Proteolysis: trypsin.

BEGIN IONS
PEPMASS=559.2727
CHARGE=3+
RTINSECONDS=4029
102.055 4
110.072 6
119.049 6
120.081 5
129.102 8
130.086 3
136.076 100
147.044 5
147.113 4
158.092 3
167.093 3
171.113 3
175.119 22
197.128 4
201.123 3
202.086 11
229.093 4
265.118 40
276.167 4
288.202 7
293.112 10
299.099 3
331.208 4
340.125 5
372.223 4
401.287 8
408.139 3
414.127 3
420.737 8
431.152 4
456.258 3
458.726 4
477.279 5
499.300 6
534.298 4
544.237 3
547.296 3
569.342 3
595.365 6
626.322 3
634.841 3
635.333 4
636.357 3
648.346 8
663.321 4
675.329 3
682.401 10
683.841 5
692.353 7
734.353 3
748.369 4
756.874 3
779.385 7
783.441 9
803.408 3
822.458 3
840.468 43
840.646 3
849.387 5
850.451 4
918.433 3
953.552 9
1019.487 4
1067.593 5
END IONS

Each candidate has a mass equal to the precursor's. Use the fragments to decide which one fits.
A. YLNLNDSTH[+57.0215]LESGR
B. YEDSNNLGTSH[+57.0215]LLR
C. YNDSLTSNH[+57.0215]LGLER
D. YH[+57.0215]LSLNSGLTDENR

B fits best. b and y ions matched: 2 for A, 17 for B, 2 for C and 2 for D.

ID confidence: probable
Ions assigned:
mz,ion
102.055,Imm-E
110.072,Imm-H
136.076,Imm-Y
158.092,y1-NH3
171.113,int. LG
175.119,y1
229.093,int. NN
265.118,a2
288.202,y2
293.112,b2
401.287,y3
408.139,b3
420.737,y7(2+)
431.152,int. DSNN
477.279,y8(2+)
534.298,y9(2+)
595.365,y4
626.322,y11-NH3(2+)
634.841,y11(2+)
682.401,y5
683.841,y12-NH3(2+)
692.353,y12(2+)
748.369,y13-NH3(2+)
756.874,y13(2+)
783.441,y6
822.458,y7-H2O
840.468,y7
953.552,y8
1067.593,y9